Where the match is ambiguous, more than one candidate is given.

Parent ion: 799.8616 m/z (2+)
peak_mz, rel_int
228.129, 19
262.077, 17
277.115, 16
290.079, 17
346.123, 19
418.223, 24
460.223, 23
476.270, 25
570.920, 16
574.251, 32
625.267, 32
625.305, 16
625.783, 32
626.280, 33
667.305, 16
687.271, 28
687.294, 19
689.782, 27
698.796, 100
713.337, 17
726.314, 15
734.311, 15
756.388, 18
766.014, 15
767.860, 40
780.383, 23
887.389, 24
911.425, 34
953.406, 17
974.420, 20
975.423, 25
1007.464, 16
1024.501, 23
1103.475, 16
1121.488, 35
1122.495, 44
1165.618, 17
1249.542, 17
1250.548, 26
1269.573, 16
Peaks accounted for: 625.305 y5, 1007.464 y9, 1269.573 y11 +DF, 887.389 b8, 974.420 b9 +S, 1121.488 b10 +F, 1249.542 b11 +Q, 625.267 b11 2+, 698.796 b12 2+ +M[Oxidation], 734.311 b13 2+ +A, 460.223 y4-H2O, 626.280 y11-H2O 2+, 574.251 b5-H2O, 1103.475 b10-H2O, 689.782 b12-H2O 2+, 767.860 prec-CH4SO 2+, 1122.495 b10 13C, 1250.548 b11 13C
Interpretation: SIEDFAHSSFQM[Oxidation]AL (prob. 99%)
Molecular formula: C70H103N17O24S
Monoisotopic mass: 1597.7083 Da
Error: +0.2 ppm
Intensity explained: 54%
Cleavages seen: 8 of 13
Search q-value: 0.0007
Organism: Homo sapiens
Observed mass: 1597.709 Da
Stretches of unproven order: S1-E3, D4-F5, A6-S8

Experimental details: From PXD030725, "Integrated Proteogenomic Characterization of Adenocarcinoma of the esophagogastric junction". The sample material stems from Homo sapiens. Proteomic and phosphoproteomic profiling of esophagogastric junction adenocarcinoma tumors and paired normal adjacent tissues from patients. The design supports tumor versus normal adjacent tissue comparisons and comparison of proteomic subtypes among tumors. Enzymatic digestion was performed using trypsin. Spectra from autoflex.